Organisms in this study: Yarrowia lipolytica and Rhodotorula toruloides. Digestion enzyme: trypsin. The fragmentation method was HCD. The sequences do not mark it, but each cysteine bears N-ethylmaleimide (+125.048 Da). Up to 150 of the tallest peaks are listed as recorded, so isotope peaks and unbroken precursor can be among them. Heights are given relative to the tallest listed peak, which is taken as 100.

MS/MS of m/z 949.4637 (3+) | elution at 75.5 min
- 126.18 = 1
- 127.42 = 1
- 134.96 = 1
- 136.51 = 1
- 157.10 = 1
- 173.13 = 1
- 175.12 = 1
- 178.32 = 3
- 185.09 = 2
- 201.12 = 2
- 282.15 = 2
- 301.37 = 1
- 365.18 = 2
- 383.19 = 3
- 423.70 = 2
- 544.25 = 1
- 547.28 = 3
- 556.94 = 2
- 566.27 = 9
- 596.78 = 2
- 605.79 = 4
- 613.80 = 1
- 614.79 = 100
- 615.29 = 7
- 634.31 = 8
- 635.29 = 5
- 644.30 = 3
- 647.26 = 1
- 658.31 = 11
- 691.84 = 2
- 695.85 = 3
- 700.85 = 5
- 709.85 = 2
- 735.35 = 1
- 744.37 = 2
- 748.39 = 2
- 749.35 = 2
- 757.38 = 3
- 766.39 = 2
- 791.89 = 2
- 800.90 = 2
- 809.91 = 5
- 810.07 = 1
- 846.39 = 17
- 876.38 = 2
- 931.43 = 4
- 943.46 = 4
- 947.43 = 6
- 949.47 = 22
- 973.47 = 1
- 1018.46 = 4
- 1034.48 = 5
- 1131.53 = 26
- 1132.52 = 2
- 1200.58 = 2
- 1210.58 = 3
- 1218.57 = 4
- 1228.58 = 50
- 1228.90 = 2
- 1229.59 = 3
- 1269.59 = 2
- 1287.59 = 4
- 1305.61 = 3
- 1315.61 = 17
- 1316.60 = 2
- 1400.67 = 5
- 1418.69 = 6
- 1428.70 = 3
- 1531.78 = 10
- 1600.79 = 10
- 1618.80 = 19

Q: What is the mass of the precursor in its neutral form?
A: Mass (neutral) 2845.369 Da, computed as (m/z − 1.00728) × 3.

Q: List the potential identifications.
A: GTSSGSYVHAALSSLLSPPSTPDSPSTSR, confident

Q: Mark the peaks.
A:
m/z 157.10: internal SP-28
m/z 173.13: internal LS-28
m/z 175.12: y1
m/z 185.09: internal SP
m/z 201.12: internal LS
m/z 282.15: internal SPP
m/z 383.19: internal PPST
m/z 423.70: y8^2
m/z 547.28: y5
m/z 566.27: b12^2
m/z 605.79: y12-18^2
m/z 614.79: y12^2
m/z 615.29: y12^2+i
m/z 634.31: y6
m/z 644.30: b14-18^2
m/z 658.31: y13^2
m/z 700.85: b15-18^2
m/z 709.85: b15^2
m/z 757.38: b16-18^2
m/z 766.39: b16^2
m/z 800.90: b17-18^2
m/z 809.91: b17^2
m/z 846.39: y8
m/z 876.38: b9
m/z 943.46: parent-18^3
m/z 947.43: b10
m/z 949.47: parent^3
m/z 1018.46: b11
m/z 1034.48: y10
m/z 1131.53: b12
m/z 1200.58: b13-18
m/z 1210.58: y12-18
m/z 1218.57: b13
m/z 1228.58: y12
m/z 1229.59: y12+i
m/z 1287.59: b14-18
m/z 1305.61: b14
m/z 1315.61: y13
m/z 1400.67: b15-18
m/z 1418.69: b15
m/z 1428.70: y14
m/z 1531.78: b16
m/z 1600.79: b17-18
m/z 1618.80: b17

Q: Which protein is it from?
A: BY PROTMAP: gi|472582346|gb|EMS20038.1| cytosolic Fe-S cluster assembly factor NAR1 [Rhodosporidium toruloides NP11] gi|647400251|emb|CDR45544.1| RHTO0S11e01816g1_1 [Rhodosporidium toruloides] (FGENESH: predicted gene_3.64, A0A0K3CAS8, Rhodotorula toruloides), residues 363 to 391.

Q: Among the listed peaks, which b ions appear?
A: b9, b10, b11, b12, b13, b14, b15, b16 and b17.

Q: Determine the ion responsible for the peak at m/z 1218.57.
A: Ion b13 is the peak at m/z 1218.57: the first 13 residues (GTSSGSYVHAALS), charge 1+.

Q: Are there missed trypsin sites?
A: No, none.